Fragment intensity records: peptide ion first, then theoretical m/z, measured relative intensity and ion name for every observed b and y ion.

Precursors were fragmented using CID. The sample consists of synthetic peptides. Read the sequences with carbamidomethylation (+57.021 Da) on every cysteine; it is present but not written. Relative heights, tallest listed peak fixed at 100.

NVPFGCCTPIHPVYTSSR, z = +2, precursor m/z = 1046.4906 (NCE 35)
450.231 2 y4
613.294 4 y5
712.362 1 y6
809.415 35 y7
817.874 2 y14++
835.323 2 b7
891.409 1 y15++
915.919 1 b16++
936.370 3 b8
939.935 100 y16++
946.474 11 y8
989.469 3 y17++
1146.507 3 b10
1156.611 14 y10
1257.659 3 y11
1283.566 14 b11
1417.689 2 y12
1479.687 1 b13
1642.750 1 b14

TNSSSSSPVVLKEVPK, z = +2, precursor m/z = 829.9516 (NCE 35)
244.166 13 y2
303.130 3 b3
343.234 6 y3
390.162 2 b4
472.277 7 y4
477.194 2 b5
504.826 3 y9++
548.342 1 y10++
564.226 1 b6
591.858 2 y11++
594.317 1 b12++
600.372 19 y5
635.374 7 y12++
651.258 3 b7
658.838 1 b13++
678.890 15 y13++
708.372 2 b14++
713.456 27 y6
722.406 34 y14++
748.311 1 b8
756.899 2 b15++
779.428 6 y15++
812.524 43 y7
847.379 2 b9
911.592 6 y8
946.448 5 b10
1008.645 76 y9
1059.532 6 b11
1095.677 27 y10
1182.709 25 y11
1187.627 3 b12
1269.741 17 y12
1316.669 16 b13
1356.773 9 y13
1415.738 100 b14
1443.805 9 y14

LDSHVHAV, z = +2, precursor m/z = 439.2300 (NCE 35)
189.123 16 y2
229.118 12 b2
281.658 3 y5++
316.150 6 b3
325.174 100 y6++
326.182 11 y3
345.172 22 b6++
380.690 94 b7++
382.688 22 y7++
425.251 20 y4
453.209 8 b4
552.278 7 b5
562.310 8 y5
649.342 28 y6
689.337 22 b6
760.374 6 b7
764.369 7 y7

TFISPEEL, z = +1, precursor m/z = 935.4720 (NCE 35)
390.187 1 y3
449.239 2 b4
487.240 100 y4
546.292 1 b5
574.272 52 y5
675.335 7 b6
687.356 17 y6
804.377 41 b7
834.424 1 y7

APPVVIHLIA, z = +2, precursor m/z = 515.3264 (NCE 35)
169.097 5 b2
203.139 1 y2
266.150 1 b3
357.719 2 b7++
365.218 3 b4
414.261 17 b8++
431.281 17 y8++
453.282 5 y4
464.287 5 b5
470.803 100 b9++
479.808 14 y9++
566.366 5 y5
577.371 4 b6
665.434 4 y6
714.430 3 b7
764.503 2 y7
827.514 19 b8
861.556 40 y8
940.598 2 b9

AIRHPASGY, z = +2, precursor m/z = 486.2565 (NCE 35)
182.081 24 y1
185.128 1 b2
239.103 9 y2
239.648 1 b4++
288.174 5 b5++
323.693 29 b6++
326.135 27 y3
341.230 15 b3
367.209 45 b7++
394.196 7 y7++
395.720 47 b8++
397.172 3 y4
450.738 5 y8++
478.288 100 b4
494.225 37 y5
575.341 4 b5
631.283 5 y6
646.378 64 b6
733.410 3 b7
787.385 13 y7
790.432 4 b8

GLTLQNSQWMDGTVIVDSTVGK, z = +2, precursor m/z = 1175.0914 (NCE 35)
385.245 2 b4
404.250 3 y4
491.282 23 y5
513.303 8 b5
606.309 49 y6
627.346 8 b6
661.337 2 y13++
705.378 73 y7
714.378 4 b7
818.462 100 y8
842.437 12 b8
917.530 32 y9
918.943 16 y17++
982.973 29 y18++
1018.578 10 y10
1028.516 25 b9
1039.515 22 y19++
1075.599 89 y11
1090.039 22 y20++
1146.581 2 y21++
1159.556 18 b10
1190.626 70 y12
1274.583 39 b11
1321.667 85 y13
1331.605 7 b12
1432.653 8 b13
1507.746 84 y14
1531.721 22 b14
1635.805 22 y15
1644.805 33 b15
1722.837 31 y16
1743.873 19 b16
1836.880 27 y17
1858.900 8 b17
1945.932 3 b18
1964.938 7 y18

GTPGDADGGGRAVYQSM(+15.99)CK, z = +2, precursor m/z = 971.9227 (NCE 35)
307.143 5 y2
428.178 2 b5
454.179 4 y3
499.215 3 b6
541.211 10 y4
579.773 2 y9++
614.242 13 b7
637.792 1 b14++
665.306 16 y12++
669.269 9 y5
701.821 4 b15++
722.819 1 y13++
728.285 2 b9
745.337 2 b16++
758.338 60 y14++
785.306 1 b10
815.851 6 y15++
818.855 3 b17++
832.333 23 y6
844.362 5 y16++
892.888 92 y17++
898.870 5 b18++
931.401 100 y7
941.407 16 b11
943.412 5 y18++
1002.438 7 y8
1012.444 4 b12
1111.513 29 b13
1158.539 2 y9
1215.561 3 y10
1272.582 2 y11
1274.576 20 b14
1329.604 67 y12
1402.635 16 b15
1444.631 4 y13
1489.667 7 b16
1515.668 3 y14
1636.702 6 b17
1687.716 2 y16

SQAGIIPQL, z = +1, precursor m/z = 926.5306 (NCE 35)
357.213 63 y3
457.241 11 b5
470.297 19 y4
570.325 100 b6
640.403 1 y6
667.377 3 b7
711.440 10 y7
795.436 18 b8

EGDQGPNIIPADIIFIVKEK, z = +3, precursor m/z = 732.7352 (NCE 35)
302.098 1 b3
382.239 1 y6++
430.157 3 b4
438.781 2 y7++
487.178 2 b5
495.323 3 y8++
503.319 1 y4
616.403 1 y5
636.882 24 y11++
693.424 58 y12++
698.274 2 b7
749.966 11 y13++
763.471 3 y6
806.987 5 y14++
811.358 2 b8
855.514 83 y15++
876.555 3 y7
884.024 100 y16++
924.442 3 b9
948.054 4 y17++
1272.756 10 y11

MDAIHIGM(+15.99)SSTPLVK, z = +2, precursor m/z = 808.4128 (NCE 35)
246.181 3 y2
247.075 2 b2
318.112 12 b3
359.265 1 y3
431.196 3 b4
456.318 28 y4
557.366 5 y5
568.255 35 b5
593.318 60 y11++
629.284 2 b12++
644.398 5 y6
649.860 11 y12++
681.339 63 b6
685.826 34 b13++
731.430 13 y7
735.360 6 b14++
738.360 9 b7
742.893 3 y14++
878.465 10 y8
885.396 9 b8
935.487 100 y9
972.428 4 b9
1048.571 41 y10
1059.460 3 b10
1160.507 15 b11
1185.630 34 y11
1370.644 6 b13
1469.713 11 b14